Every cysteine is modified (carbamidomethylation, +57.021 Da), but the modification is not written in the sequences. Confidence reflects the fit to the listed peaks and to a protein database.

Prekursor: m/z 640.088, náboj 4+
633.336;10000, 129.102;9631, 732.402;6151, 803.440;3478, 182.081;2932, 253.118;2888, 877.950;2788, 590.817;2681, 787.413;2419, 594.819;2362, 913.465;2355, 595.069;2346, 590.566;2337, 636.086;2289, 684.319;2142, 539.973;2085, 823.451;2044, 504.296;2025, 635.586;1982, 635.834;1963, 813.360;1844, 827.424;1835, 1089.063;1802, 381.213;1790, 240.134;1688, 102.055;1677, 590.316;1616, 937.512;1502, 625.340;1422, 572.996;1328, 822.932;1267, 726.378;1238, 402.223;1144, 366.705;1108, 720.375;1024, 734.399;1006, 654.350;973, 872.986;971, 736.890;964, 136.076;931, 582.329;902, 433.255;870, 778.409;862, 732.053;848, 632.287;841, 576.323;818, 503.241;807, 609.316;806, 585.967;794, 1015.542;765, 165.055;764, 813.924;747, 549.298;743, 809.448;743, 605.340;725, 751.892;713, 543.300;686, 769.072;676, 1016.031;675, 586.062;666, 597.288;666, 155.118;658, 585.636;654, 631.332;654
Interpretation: RYLAEVATGEKRATVVESSEKAY
Match confidence: 0.99
PTMs: none; Theoretical neutral mass: 2556.3184 Da; Matched intensity: 63%; Bond coverage: 14 of 22; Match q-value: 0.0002; Protein's organism: Homo sapiens; Residues the ladder does not order: R1-L3, G9-E10, K11-V15, S19-E20
Fragment assignments: 182.081 (y1); 253.118 (y2); 381.213 (y3); 597.288 (y5); 684.319 (y6); 813.360 (y7); 734.399 (y13²⁺); 827.424 (y15²⁺); 877.950 (y16²⁺); 585.636 (y16³⁺); 913.465 (y17²⁺); 609.316 (y17³⁺); 433.255 (b3); 504.296 (b4); 633.336 (b5); 732.402 (b6); 366.705 (b6²⁺); 803.440 (b7); 402.223 (b7²⁺); 823.451 (b15²⁺); 549.298 (b15³⁺); 872.986 (b16²⁺); 582.329 (b16³⁺); 937.512 (b17²⁺); 625.340 (b17³⁺); 654.350 (b18³⁺); 1089.063 (b20²⁺); 726.378 (b20³⁺); 769.072 (b21³⁺); 1015.542 (b19-H2O²⁺); 1016.031 (b19-NH3²⁺); 605.340 (a5); 635.586 (precursor-H2O⁴⁺); 635.834 (precursor-NH3⁴⁺); 102.055 (E immonium); 136.076 (Y immonium); 585.967 (y16³⁺ isotope); 636.086 (precursor-NH3⁴⁺ isotope)

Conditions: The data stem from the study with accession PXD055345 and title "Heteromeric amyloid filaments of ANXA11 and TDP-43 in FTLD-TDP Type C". The sample originates from Homo sapiens. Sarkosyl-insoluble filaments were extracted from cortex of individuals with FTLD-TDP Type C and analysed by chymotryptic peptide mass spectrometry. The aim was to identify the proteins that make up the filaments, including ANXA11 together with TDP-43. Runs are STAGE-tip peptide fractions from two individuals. The sample: material: prefrontal cortex, sarkosyl-insoluble filament extract; clinical group: FTLD-TDP type C; extract: sarkosyl-insoluble, chymotrypsin digest; fraction: 3. The peptides result from digestion with chymotrypsin. The measurements used Q Exactive Plus as the mass spectrometer and HCD for fragmentation.